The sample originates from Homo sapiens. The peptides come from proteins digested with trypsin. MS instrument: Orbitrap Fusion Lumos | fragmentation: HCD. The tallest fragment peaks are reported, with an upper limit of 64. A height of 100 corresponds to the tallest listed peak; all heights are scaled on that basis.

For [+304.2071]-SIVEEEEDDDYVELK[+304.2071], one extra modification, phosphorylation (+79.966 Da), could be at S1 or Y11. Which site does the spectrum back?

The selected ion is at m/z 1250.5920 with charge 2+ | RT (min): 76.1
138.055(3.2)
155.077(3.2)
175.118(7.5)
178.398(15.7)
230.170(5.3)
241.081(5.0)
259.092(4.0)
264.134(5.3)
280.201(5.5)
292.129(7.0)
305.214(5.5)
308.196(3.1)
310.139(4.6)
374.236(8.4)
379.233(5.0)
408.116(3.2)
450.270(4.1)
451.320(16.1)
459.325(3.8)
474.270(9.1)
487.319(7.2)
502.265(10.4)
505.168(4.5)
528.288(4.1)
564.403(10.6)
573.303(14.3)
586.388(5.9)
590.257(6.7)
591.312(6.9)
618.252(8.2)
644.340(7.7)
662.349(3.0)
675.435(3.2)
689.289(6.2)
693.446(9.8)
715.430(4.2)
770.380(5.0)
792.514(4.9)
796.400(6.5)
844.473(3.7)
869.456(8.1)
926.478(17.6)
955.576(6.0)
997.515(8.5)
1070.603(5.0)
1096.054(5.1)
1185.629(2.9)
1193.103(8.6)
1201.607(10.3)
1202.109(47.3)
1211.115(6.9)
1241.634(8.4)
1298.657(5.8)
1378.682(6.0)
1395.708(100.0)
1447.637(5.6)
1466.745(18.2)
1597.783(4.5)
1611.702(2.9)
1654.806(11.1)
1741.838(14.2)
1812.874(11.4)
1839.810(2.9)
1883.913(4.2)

The modification must be on S1, not on Y11, to fit y5 at 955.576, y6 at 1070.603 and y7 at 1185.629. [+304.2071]-S[+79.9663]IVEEEEDDDYVELK[+304.2071], with S1 as the site.

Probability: 0.99
Assigned peaks: 451.320 -> y1 | 564.403 -> y2 | 1201.607 -> precursor-98^2 | 693.446 -> y3 | 487.319 -> b2-98 | 955.576 -> y5 | 586.388 -> b3-98 | 1447.637 -> b10-98 | 305.214 -> cleaved tag | 1070.603 -> y6 | 792.514 -> y4 | 715.430 -> b4-98 | 844.473 -> b5-98 | 675.435 -> y3-18 | 1185.629 -> y7